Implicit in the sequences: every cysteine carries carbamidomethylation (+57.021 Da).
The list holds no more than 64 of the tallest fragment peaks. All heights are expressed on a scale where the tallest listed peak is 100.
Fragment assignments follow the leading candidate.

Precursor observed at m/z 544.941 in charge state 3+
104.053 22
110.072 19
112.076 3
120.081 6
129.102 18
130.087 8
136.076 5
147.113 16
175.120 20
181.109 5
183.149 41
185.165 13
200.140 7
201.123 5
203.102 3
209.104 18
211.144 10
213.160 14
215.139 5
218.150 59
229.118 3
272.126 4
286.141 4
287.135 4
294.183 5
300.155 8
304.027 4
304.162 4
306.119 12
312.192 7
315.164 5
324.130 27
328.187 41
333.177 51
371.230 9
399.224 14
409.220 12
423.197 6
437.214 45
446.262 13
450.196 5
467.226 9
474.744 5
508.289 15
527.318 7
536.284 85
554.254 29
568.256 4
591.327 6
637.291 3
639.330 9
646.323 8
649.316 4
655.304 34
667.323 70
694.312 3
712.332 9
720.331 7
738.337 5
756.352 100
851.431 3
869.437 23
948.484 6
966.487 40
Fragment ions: 175.120 [y1 +R]; 304.162 [y2 +E]; 467.226 [y3 +Y]; 554.254 [y4 +S]; 655.304 [y5 +T]; 756.352 [y6 +T]; 869.437 [y7 +I]; 966.487 [y8 +P]; 209.104 [b2 +HA]; 324.130 [b3 +D]; 437.214 [b4 +I]; 536.284 [b5 +V]; 667.323 [b6 +M]; 287.135 [y2-NH3]; 450.196 [y3-NH3]; 637.291 [y5-H2O]; 738.337 [y6-H2O]; 851.431 [y7-H2O]; 948.484 [y8-H2O]; 474.744 [y8-H2O++]; 306.119 [b3-H2O]; 649.316 [b6-H2O]; 181.109 [a2]; 409.220 [a4]; 508.289 [a5]; 639.330 [a6]; 183.149 [internal-PI-CO]; 185.165 [internal-IV-CO]; 201.123 [internal-DI-CO]; 203.102 [internal-TT]; 211.144 [internal-PI]; 213.160 [internal-IV]; 215.139 [internal-IT]; 229.118 [internal-DI]; 294.183 [internal-PIT-H2O]; 300.155 [internal-ADI]; 312.192 [internal-PIT]; 328.187 [internal-DIV]; 399.224 [internal-ADIV]; 104.053 [M immonium]; 110.072 [H immonium]; 136.076 [Y immonium]
Peptide matches:
1. HADIVMPITTSYER (secure)
Modifications: none; Formula: C71H113N19O23S; Bonds covered: 12 of 13; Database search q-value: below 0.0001; Source protein: Biotin sulfoxide reductase (bisC, A0AAI8MPH3); Protein's organism: Helicobacter cinaedi

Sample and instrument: The sample was prepared from Helicobacter cinaedi CCUG 18818 = ATCC BAA-847. Sample details: strain: ATCC BAA-847. The proteins were cleaved with trypsin. Measurements were performed with Q Exactive HF as the instrument.